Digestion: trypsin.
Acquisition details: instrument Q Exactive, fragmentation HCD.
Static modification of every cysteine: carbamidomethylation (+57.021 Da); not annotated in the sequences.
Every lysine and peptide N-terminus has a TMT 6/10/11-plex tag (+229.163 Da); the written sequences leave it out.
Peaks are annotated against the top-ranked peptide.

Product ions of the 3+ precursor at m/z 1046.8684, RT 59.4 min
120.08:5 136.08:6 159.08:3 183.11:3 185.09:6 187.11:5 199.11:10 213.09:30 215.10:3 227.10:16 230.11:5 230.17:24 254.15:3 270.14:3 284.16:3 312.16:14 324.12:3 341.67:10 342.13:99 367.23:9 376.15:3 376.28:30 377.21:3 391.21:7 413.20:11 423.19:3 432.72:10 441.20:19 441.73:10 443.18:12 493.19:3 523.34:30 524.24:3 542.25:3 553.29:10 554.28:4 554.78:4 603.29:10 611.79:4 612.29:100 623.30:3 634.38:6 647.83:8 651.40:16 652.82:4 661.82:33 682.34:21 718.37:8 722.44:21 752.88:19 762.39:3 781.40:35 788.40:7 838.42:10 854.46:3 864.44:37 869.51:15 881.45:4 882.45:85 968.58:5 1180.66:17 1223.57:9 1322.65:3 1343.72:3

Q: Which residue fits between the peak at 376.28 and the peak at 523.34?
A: Gap of 147.06 observed, consistent with residue mass 147.07 for phenylalanine (F).

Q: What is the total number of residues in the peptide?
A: The peptide is 24 residues long.

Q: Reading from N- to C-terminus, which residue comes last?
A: Lysine [K].

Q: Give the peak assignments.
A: 376.28: y1; 523.34: y2; 651.40: y3; 722.44: y4; 869.51: y5; 968.58: y6; 1180.66: y8; 1343.72: y9; 367.23: b1; 553.29: b3; 682.34: b4; 341.67: b4^2; 781.40: b5; 391.21: b5^2; 882.45: b6; 441.73: b6^2; 554.78: b8^2; 1223.57: b9; 612.29: b9^2; 1322.65: b10; 661.82: b10^2; 718.37: b11^2; 634.38: y3-17; 864.44: b6-18; 432.72: b6-18^2; 603.29: b9-18^2; 652.82: b10-18^2; 752.88: b12-18^2; 788.40: b13-18^2; 854.46: a6; 159.08: internal SA; 185.09: internal PD-28; 187.11: internal DV-28; 199.11: internal TP; 213.09: internal PD; 215.10: internal DV; 227.10: internal PE; 230.11: internal SAA; 312.16: internal PDV; 324.12: internal PED-18; 342.13: internal PED; 376.15: internal YPD; 441.20: internal PEDV; 443.18: internal TPED; 554.28: internal PEDVL; 120.08: imm F; 136.08: imm Y; 230.17: intact tag

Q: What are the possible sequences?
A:
- HGEEVTPEDVLSAAMYPDVFAQFK, probability 0.99

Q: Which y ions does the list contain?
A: y1, y2, y3, y4, y5, y6, y8 and y9.

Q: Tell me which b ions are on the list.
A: b1, b3, b4, b5, b6, b8, b9, b10 and b11.